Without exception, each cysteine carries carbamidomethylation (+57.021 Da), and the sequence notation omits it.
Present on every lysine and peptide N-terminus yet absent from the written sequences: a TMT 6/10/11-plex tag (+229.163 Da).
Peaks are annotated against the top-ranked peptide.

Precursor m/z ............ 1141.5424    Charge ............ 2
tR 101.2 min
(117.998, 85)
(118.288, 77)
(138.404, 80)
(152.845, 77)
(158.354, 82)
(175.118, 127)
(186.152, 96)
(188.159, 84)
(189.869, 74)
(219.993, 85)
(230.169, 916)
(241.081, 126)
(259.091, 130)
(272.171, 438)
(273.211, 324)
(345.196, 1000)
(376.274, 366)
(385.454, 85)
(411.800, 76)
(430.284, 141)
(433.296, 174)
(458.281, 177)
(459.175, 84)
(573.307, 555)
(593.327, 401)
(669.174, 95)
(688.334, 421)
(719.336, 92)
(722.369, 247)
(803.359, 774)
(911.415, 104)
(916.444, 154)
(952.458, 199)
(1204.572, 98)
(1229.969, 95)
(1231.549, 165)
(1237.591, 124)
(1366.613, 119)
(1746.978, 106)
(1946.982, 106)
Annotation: y1+ +K 376.274, y2+ +G 433.296, y3+ +C 593.327, y4+ +E 722.369, y6+ +TE 952.458, y9+ +GEV 1237.591, b1+ +D 345.196, b2+ +I 458.281, b3+ +D 573.307, b4+ +D 688.334, b5+ +D 803.359, b6+ +L 916.444, b9+ +EGE 1231.549, a2+ 430.284, int EE-H2O 241.081, int EE 259.091, cleaved tag 230.169
Rank 1: DIDDDLEGEVTEECGK
Certainty: near certain
Modifications: only the fixed ones | Elemental formula: C88[13C]8H154N20[15N]2O39S | Theoretical neutral mass: 2281.0673 Da | Intensity explained: 69% | Protein: Poly(U)-binding-splicing factor PUF60 (PUF60, Q9UHX1) | Stretches of unproven order: G8-E9, T11-E12

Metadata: The analysed material came from Homo sapiens. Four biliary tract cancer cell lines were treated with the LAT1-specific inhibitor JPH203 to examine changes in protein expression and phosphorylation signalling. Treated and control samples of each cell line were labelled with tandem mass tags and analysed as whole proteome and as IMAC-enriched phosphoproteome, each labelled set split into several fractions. Sample conditions: strain: HuCCT1; material: biliary tract cancer cells; extract: whole proteome. Cleaved with trypsin. Mass spectrometer: Q Exactive.